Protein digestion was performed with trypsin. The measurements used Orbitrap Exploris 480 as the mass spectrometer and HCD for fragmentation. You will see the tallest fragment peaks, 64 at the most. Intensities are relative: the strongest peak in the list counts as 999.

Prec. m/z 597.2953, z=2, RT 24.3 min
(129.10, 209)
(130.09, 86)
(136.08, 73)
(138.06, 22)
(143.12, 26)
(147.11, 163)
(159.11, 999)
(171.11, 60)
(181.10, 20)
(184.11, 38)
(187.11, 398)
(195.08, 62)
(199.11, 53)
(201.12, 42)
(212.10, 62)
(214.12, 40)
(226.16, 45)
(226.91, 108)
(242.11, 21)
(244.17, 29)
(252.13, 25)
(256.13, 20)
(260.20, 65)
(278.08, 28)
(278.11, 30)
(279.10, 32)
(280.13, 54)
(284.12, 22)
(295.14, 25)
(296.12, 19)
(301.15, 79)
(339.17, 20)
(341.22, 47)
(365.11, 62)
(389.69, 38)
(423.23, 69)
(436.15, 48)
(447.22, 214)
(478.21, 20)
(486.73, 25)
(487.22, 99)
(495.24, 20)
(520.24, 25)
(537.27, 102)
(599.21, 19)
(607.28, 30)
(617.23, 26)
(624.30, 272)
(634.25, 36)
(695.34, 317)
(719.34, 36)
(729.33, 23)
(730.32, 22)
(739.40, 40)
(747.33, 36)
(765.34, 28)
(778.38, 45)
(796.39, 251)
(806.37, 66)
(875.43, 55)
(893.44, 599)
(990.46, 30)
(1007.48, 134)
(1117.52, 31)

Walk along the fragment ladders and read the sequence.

The precursor ion (m/z 597.2953, charge 2+) has a neutral mass of 1192.576 Da.

The y series is read from the C-terminus and starts from water plus a proton (19.018):
y1 147.11: +128.09 = K
y2 260.20: +113.09 = L/I
y3 423.23: +163.03 = M(+31.99)
y4 537.27: +114.04 = N
y5 624.30: +87.03 = S
y6 695.34: +71.04 = A
y7 796.39: +101.05 = T
y8 893.44: +97.05 = P
y9 1007.48: +114.04 = N
From the end of the y ladder to the whole peptide (MH+): 186.10 = a gap that fits S + V (order open)

b ions, from the N-terminus, starting at a proton (1.007):
b2 187.11: +186.10 = a gap that fits S + V (order open)
b3 301.15: +114.04 = N

The steps fix <gap 186.10>NPTASNM(+31.99)LK, where a mass stands for residues that they leave open. I and L are not distinguished.

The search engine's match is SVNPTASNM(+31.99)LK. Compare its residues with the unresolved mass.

186.10 Da is SV, whose residues add up to 186.100.
Its calculated mass is 1192.576 Da, and the precursor gives 1192.576.

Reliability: 90%
Explained peaks: 147.11 y1+, 260.20 y2+, 423.23 y3+, 537.27 y4+, 624.30 y5+, 695.34 y6+, 796.39 y7+, 893.44 y8+, 447.22 y8++, 1007.48 y9+, 187.11 b2+, 301.15 b3+, 129.10 y1-H2O+, 130.09 y1-NH3+, 520.24 y4-NH3+, 607.28 y5-NH3+, 339.17 y6-H2O++, 778.38 y7-H2O+, 389.69 y7-H2O++, 875.43 y8-H2O+, 990.46 y9-NH3+, 495.24 y9-H2O++, 284.12 b3-NH3+, 159.11 a2+, 171.11 int. PT-CO, 181.10 int. PT-H2O, 184.11 int. NP-CO, 199.11 int. PT, 212.10 int. NP, 214.12 int. VN, 278.08 int. NM(+31.99), 365.11 int. SNM(+31.99), 436.15 int. ASNM(+31.99), 634.25 int. PTASNM(+31.99)